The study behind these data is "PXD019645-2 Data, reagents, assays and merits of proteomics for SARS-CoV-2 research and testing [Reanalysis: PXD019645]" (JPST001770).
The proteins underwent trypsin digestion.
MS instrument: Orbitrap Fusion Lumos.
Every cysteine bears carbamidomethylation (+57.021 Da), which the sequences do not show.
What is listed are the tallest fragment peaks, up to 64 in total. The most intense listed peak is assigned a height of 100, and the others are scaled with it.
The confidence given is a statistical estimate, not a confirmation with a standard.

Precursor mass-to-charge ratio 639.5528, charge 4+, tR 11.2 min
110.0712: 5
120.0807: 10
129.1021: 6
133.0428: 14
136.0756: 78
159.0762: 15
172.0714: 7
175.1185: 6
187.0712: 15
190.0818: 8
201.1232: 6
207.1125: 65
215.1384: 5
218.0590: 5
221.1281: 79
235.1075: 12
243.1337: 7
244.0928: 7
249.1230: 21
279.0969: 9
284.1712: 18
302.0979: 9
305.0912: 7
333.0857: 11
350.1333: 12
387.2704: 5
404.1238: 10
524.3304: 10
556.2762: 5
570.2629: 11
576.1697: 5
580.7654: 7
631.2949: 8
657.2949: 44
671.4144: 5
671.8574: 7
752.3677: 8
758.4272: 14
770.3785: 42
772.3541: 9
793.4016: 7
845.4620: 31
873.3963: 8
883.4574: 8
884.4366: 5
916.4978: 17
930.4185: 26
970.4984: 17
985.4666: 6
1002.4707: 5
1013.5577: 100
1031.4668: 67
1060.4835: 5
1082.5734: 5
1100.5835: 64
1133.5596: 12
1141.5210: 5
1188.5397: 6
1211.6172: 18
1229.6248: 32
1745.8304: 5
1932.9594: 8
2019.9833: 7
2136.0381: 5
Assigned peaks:
| m/z | ion |
|---|---|
| 284.17 | y2 |
| 570.26 | y5 |
| 657.29 | y6 |
| 770.38 | y7 |
| 883.46 | y8 |
| 970.50 | y9 |
| 1133.56 | y10 |
| 1932.96 | y17 |
| 2019.98 | y18 |
| 235.11 | b2 |
| 350.13 | b3 |
| 129.10 | y1-H2O |
| 752.37 | y7-H2O |
| 207.11 | a2 |
| 302.10 | int(DAD) |
| 110.07 | imm. H |
| 136.08 | imm. Y |
Ranking:
  AYDADSSDIDKLQYSILSGNDHK (secure)
Mass error: -0.1 ppm
Bond coverage: 11 of 22
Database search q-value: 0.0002